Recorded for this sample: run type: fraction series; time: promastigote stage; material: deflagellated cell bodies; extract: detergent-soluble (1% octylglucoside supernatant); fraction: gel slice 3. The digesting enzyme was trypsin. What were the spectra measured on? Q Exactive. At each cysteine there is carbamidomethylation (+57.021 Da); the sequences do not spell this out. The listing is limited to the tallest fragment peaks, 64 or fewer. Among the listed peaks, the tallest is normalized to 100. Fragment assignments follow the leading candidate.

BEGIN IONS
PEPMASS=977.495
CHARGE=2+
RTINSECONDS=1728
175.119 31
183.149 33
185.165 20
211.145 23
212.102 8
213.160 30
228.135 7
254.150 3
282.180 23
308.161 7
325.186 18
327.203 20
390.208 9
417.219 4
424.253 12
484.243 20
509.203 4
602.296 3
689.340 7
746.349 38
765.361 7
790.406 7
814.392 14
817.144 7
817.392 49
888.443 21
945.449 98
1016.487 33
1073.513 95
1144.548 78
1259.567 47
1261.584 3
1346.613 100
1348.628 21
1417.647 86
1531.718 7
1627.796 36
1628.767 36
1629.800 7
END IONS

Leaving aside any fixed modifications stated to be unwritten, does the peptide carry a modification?
No, none to report.

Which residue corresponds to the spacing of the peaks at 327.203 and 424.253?
The peaks are 97.050 apart, matching proline (P) with residue mass 97.053.

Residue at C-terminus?
R, that is, arginine.

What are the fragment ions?
175.119 (y1 +R), 417.219 (y4 +GGQ), 602.296 (y7 +GGA), 689.340 (y8 +S), 746.349 (y9 +G), 817.392 (y10 +A), 888.443 (y11 +A), 945.449 (y12 +G), 1016.487 (y13 +A), 1073.513 (y14 +G), 1144.548 (y15 +A), 1259.567 (y16 +D), 1346.613 (y17 +S), 1417.647 (y18 +A), 1627.796 (y20 +PL), 814.392 (y20^2), 213.160 (b2 +VL), 327.203 (b3 +N), 424.253 (b4 +P), 185.165 (a2), 183.149 (internal PL-CO), 211.145 (internal PL), 212.102 (internal NP), 228.135 (internal LN), 282.180 (internal PLA), 325.186 (internal LNP), 484.243 (internal PLASD)

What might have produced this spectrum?
1) VLNPLASDAGAGAAGSGGAGGQR, 99%

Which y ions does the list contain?
y1, y4, y7, y8, y9, y10, y11, y12, y13, y14, y15, y16, y17, y18 and y20.

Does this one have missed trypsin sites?
It has none.

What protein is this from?
Intraflagellar transport protein 172 (LMXM_21_0980, E9AV82), residues 449 to 471.